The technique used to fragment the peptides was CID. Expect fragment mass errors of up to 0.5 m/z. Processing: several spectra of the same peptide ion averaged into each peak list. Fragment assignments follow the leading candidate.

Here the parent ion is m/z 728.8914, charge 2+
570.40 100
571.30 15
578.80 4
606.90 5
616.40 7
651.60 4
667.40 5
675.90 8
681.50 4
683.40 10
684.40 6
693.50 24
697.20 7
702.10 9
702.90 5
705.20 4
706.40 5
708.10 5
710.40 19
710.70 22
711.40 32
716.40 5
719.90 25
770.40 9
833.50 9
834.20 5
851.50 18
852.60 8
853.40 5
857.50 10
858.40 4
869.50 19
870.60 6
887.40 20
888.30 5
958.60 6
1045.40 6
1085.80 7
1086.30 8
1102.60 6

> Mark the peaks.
{"y5": 570.40, "y6": 683.40, "y7": 770.40, "y8": 857.50, "y9": 958.60, "y11": 1102.60, "b10": 887.40, "b10-H2O": 869.50, "prec-H2O^2+": 719.90, "y5 isotope": 571.30, "y6 isotope": 684.40, "y8 isotope": 858.40, "b10-H2O isotope": 870.60, "b10 isotope": 888.30}

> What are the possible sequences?
LLGAGSTSSIPNSPR, firm, 99%